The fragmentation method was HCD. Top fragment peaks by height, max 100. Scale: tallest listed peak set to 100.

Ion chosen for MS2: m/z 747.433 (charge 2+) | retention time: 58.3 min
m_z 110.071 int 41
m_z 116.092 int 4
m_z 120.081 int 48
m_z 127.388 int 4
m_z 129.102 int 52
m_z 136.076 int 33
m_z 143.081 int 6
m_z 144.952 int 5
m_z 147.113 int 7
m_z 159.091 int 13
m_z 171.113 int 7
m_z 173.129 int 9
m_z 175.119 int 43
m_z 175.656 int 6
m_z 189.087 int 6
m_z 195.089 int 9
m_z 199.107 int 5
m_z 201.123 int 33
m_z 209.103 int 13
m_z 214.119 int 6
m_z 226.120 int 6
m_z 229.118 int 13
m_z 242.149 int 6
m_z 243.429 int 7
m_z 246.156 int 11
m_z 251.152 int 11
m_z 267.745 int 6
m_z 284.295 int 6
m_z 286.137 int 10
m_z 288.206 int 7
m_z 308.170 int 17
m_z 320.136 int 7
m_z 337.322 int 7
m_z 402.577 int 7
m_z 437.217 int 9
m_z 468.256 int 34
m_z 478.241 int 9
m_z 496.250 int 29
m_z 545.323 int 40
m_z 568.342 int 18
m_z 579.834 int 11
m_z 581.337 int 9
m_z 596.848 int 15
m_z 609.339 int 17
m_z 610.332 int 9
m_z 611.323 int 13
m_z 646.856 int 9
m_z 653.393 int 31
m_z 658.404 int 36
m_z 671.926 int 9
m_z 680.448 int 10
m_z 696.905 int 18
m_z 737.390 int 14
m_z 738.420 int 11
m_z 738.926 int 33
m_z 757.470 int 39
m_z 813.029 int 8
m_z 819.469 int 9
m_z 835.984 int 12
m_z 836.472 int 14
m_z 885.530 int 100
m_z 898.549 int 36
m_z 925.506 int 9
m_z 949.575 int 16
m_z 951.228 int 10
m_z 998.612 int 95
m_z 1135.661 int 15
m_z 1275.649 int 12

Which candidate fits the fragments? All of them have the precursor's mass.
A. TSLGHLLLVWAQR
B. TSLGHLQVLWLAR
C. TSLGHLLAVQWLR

Final answer: B, TSLGHLQVLWLAR. Tally of matched b and y ions: 11 for A, 17 for B and 12 for C.

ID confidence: 99%
Annotated peaks:
* 110.071 = imm H
* 159.091 = imm W
* 171.113 = int(LG)
* 173.129 = int(SL-CO)
* 175.119 = y1+
* 189.087 = b2+
* 195.089 = int(GH)
* 201.123 = int(SL)
* 242.149 = int(LQ)
* 246.156 = y2+
* 251.152 = int(HL)
* 308.170 = int(LGH)
* 468.256 = a5+
* 478.241 = b5-H2O+
* 496.250 = b5+
* 545.323 = y4+
* 568.342 = y9++
* 581.337 = a6+
* 596.848 = y10++
* 609.339 = b6+
* 653.393 = y11++
* 658.404 = y5+
* 696.905 = y12++
* 737.390 = b7+
* 738.420 = precursor-H2O++
* 738.926 = precursor-NH3++
* 757.470 = y6+
* 836.472 = b8+
* 885.530 = y7+
* 998.612 = y8+
* 1135.661 = y9+